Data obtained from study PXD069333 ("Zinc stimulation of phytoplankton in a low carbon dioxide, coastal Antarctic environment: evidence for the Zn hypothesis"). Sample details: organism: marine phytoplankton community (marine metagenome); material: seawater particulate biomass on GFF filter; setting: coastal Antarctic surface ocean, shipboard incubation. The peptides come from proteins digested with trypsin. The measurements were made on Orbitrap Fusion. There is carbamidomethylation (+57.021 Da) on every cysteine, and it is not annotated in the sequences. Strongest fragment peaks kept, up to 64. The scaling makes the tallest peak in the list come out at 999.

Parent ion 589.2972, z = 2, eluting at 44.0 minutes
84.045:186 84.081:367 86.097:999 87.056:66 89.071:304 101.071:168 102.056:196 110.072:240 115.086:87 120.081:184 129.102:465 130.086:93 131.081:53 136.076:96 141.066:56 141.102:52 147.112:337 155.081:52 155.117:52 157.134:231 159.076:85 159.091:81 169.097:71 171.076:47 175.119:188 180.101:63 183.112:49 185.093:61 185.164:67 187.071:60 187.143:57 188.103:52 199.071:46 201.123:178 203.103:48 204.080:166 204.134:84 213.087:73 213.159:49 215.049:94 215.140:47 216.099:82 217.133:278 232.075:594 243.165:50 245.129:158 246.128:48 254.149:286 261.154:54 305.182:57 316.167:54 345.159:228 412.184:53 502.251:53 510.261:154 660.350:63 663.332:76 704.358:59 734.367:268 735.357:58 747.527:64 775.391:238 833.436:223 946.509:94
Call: ACLVAADATTGK
Estimated probability: 0.99
PTMs: only the fixed ones | Calculated monoisotopic mass: 1176.5809 Da | Error: -0.9 ppm | Share of listed intensity explained: 43% | Bond coverage: 7 of 11 | Observed mass: 1176.580 Da | Residues whose order the peaks leave open: A1-C2, A6-T9
Fragment assignments:
| m/z | ion |
|---|---|
| 147.112 | y1 |
| 204.134 | y2 |
| 305.182 | y3 |
| 663.332 | y7 |
| 734.367 | y8 |
| 833.436 | y9 |
| 232.075 | b2 |
| 345.159 | b3 |
| 129.102 | y1-H2O |
| 130.086 | y1-NH3 |
| 204.080 | a2 |
| 84.081 | imm(K-NH3) |
| 86.097 | imm(L/I) |